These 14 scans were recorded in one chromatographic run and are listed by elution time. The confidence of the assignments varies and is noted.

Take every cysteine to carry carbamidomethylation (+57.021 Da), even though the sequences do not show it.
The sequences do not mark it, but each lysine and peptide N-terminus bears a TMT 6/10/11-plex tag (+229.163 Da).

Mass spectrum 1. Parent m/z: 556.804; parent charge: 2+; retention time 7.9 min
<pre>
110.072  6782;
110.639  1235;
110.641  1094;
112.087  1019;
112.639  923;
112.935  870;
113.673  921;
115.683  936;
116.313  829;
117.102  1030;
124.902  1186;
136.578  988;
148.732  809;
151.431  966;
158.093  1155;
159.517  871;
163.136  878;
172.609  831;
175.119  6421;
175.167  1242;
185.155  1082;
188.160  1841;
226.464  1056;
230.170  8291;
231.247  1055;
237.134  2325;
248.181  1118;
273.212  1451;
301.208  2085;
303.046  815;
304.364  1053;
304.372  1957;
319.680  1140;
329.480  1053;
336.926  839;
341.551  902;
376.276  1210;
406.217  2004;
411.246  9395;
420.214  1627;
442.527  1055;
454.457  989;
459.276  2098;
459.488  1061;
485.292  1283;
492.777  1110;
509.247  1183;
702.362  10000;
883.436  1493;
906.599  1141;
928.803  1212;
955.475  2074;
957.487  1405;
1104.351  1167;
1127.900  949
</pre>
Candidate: AASQDHVR, probability 55%
Assignments:
immonium H 110.07
immonium R-NH3 112.09
y1-NH3 158.09
y1 175.12
tag ion 230.17
HV internal 237.13
a1 273.21
b1 301.21
y3 411.25
b6²⁺ 420.21
b3 459.28
y4-NH3 509.25
b5 702.36

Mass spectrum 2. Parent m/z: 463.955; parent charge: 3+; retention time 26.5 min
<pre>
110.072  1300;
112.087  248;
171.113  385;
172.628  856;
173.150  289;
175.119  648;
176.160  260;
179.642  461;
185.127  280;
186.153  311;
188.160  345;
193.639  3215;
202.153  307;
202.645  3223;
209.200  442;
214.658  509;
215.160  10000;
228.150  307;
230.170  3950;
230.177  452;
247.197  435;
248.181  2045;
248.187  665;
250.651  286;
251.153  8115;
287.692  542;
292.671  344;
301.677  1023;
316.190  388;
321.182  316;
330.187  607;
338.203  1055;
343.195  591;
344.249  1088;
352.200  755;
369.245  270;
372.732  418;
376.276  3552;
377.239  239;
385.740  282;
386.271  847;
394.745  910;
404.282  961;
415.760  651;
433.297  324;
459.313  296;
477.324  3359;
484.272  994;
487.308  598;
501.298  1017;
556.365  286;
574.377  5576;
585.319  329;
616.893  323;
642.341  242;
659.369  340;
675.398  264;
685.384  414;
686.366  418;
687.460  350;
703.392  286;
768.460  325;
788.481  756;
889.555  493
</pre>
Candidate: no peptide assigned

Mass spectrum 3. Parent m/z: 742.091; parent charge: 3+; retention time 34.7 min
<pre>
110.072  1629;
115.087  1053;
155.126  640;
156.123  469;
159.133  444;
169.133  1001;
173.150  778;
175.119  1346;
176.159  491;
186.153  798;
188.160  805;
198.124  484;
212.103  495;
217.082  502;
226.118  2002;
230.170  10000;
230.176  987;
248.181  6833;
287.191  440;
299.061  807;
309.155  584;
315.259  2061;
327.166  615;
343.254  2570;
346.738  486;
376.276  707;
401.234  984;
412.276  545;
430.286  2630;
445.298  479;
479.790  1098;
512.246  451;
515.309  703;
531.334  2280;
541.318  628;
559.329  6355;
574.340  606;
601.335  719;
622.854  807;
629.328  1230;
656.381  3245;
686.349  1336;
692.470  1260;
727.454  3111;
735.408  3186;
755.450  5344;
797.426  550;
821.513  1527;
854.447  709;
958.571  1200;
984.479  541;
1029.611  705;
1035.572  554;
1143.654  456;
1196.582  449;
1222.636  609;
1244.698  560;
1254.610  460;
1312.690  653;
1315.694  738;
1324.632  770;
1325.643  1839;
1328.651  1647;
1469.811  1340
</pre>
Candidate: no confident match

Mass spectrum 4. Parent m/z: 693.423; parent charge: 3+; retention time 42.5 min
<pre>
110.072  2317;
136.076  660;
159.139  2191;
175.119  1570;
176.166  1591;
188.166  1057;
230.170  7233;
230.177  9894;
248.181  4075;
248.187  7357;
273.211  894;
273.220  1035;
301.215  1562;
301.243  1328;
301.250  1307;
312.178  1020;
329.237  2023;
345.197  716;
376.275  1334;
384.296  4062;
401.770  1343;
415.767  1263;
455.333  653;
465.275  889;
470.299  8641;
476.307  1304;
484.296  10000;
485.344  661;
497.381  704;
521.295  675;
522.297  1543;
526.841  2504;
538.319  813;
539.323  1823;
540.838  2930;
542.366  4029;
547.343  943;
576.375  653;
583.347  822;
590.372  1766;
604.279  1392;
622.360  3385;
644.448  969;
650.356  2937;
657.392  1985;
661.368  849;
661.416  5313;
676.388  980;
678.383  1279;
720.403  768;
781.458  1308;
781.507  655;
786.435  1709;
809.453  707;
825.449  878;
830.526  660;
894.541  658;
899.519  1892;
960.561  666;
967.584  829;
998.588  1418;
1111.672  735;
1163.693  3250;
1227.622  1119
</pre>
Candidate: no reliable match

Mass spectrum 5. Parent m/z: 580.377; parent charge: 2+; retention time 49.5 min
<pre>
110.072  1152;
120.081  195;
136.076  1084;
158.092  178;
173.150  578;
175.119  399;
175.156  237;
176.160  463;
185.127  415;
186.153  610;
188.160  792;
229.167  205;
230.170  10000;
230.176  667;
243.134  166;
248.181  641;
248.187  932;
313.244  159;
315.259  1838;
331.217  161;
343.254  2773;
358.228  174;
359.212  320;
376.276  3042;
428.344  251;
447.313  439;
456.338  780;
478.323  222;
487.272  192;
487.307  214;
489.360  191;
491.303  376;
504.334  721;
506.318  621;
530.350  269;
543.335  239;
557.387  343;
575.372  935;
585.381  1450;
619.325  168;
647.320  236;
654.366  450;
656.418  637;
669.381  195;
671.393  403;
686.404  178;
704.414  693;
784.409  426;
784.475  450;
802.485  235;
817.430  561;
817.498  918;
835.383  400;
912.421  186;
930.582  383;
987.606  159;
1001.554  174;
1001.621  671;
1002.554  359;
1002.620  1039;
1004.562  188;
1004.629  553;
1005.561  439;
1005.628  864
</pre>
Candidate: unassigned

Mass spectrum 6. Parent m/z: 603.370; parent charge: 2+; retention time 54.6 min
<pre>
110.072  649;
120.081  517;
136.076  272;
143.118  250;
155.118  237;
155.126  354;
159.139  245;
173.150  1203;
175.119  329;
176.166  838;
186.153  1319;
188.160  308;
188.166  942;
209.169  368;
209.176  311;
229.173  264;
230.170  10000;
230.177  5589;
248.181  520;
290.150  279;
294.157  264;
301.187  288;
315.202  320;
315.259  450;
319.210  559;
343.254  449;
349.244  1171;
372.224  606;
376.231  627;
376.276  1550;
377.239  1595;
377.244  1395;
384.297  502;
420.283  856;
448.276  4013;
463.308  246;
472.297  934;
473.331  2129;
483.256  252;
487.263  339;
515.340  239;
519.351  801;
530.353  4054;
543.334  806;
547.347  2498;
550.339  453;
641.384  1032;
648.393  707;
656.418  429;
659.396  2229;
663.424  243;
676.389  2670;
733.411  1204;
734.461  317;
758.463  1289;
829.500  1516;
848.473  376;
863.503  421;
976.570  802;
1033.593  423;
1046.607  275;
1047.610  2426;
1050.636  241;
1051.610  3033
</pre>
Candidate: none found

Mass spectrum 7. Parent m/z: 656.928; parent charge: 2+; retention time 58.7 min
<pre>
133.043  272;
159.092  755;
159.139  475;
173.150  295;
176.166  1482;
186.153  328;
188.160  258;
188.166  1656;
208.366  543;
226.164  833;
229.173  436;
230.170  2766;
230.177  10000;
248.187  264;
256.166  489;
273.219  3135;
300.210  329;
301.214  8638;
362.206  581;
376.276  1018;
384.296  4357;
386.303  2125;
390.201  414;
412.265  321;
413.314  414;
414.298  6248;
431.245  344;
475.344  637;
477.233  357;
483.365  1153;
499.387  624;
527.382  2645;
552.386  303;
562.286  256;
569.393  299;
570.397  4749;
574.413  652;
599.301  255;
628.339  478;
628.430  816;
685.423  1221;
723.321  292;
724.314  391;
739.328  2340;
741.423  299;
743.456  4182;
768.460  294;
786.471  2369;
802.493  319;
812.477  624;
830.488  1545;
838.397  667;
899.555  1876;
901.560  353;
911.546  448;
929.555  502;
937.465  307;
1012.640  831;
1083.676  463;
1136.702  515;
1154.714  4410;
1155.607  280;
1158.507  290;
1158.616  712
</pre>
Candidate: unknown

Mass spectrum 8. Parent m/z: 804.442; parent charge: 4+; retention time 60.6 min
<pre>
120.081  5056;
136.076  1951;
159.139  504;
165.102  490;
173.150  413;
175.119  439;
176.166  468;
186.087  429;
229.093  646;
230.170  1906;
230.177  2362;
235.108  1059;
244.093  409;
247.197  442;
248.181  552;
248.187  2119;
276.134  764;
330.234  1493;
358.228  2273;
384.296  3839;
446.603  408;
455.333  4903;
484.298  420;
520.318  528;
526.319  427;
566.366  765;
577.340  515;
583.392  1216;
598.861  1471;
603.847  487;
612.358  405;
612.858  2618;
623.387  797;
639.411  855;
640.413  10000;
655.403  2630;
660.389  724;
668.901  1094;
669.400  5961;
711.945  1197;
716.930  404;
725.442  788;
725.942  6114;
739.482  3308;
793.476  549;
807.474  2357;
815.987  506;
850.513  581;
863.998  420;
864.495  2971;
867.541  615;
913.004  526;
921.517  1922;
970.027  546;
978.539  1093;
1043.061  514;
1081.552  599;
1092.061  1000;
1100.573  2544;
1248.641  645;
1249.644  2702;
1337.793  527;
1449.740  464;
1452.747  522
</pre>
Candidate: unknown

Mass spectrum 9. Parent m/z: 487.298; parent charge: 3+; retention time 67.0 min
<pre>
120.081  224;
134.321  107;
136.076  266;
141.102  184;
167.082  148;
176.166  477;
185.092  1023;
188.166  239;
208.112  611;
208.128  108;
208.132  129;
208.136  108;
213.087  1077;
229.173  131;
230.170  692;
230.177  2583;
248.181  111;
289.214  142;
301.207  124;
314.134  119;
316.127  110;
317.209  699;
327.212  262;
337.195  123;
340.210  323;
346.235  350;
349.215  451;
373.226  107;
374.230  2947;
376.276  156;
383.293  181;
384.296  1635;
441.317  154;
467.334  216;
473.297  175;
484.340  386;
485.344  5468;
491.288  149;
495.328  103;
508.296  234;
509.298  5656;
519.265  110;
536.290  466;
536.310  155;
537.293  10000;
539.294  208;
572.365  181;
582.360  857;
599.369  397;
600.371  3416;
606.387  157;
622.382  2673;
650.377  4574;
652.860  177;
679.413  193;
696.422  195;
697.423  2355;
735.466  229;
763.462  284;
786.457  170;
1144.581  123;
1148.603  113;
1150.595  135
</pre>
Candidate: no reliable match

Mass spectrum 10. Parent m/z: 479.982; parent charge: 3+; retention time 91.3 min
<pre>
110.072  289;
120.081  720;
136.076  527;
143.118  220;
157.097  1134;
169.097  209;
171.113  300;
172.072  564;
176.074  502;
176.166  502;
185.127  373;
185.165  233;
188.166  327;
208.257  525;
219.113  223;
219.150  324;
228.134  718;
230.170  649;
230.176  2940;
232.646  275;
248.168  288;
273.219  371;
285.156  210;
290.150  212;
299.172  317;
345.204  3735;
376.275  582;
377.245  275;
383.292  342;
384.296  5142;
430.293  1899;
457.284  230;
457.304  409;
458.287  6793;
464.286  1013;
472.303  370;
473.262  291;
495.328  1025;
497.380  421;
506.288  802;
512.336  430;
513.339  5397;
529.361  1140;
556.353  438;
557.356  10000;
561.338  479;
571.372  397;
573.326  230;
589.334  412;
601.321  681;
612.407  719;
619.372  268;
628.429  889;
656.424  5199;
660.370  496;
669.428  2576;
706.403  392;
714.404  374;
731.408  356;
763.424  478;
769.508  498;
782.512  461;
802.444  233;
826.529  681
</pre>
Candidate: none found

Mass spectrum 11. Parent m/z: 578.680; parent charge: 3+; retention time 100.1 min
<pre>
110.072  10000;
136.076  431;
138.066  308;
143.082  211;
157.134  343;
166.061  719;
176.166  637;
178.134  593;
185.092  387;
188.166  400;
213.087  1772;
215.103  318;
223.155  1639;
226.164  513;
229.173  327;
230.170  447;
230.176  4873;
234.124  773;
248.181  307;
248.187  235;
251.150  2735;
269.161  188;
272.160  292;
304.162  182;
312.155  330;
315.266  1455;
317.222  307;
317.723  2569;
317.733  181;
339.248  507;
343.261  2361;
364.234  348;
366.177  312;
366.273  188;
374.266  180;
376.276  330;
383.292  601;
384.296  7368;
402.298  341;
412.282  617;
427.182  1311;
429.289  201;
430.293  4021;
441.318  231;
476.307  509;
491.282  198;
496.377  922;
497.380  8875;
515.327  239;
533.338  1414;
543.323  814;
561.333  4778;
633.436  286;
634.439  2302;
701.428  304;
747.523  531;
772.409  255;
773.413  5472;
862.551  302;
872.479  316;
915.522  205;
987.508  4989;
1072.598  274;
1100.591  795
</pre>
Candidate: none found

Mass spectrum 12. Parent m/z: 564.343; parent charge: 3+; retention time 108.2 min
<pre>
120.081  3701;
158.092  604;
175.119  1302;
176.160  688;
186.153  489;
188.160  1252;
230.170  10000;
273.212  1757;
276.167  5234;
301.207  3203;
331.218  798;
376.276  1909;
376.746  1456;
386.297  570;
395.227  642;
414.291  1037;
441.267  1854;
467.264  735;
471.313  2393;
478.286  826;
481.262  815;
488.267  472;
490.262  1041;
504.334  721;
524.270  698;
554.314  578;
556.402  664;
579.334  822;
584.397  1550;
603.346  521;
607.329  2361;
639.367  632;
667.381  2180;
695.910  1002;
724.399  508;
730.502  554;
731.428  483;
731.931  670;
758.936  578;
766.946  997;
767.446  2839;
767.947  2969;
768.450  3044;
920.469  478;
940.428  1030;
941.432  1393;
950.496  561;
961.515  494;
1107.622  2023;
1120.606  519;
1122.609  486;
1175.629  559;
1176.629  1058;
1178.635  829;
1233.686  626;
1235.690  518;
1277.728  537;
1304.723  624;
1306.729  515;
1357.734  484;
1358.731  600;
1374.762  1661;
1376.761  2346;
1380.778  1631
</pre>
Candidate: no peptide assigned

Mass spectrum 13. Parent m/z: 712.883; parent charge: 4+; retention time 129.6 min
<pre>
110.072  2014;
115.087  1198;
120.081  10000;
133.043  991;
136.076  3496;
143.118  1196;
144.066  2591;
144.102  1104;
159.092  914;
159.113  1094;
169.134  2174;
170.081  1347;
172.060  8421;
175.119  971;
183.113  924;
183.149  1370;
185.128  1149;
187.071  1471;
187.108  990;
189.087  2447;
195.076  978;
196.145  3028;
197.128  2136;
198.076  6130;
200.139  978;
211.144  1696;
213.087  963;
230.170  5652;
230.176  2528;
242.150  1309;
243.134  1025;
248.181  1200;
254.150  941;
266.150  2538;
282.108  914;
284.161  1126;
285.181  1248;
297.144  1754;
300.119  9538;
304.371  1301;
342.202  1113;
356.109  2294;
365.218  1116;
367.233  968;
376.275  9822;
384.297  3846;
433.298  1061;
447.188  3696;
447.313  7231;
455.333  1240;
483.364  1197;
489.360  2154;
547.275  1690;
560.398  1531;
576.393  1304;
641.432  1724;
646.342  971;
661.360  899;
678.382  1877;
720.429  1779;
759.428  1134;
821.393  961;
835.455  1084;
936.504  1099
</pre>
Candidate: none found

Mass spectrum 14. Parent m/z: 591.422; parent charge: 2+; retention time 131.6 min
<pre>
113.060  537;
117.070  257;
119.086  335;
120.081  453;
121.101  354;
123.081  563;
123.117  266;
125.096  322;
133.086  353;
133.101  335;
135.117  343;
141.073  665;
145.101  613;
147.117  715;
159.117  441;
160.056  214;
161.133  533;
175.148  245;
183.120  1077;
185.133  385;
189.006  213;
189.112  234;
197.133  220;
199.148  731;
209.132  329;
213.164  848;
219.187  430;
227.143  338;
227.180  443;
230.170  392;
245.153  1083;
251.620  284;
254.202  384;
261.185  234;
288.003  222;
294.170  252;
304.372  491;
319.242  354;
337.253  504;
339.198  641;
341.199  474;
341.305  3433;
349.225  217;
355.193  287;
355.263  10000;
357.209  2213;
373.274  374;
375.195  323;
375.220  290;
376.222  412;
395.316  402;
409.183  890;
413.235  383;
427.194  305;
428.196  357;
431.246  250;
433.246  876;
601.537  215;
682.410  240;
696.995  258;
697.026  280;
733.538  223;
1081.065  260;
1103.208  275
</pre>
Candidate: no peptide assigned

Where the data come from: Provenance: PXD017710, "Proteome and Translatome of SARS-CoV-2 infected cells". Taxonomy: Homo sapiens. Enzyme: trypsin. Tandem mass spectra were obtained on Q Exactive HF by means of HCD fragmentation.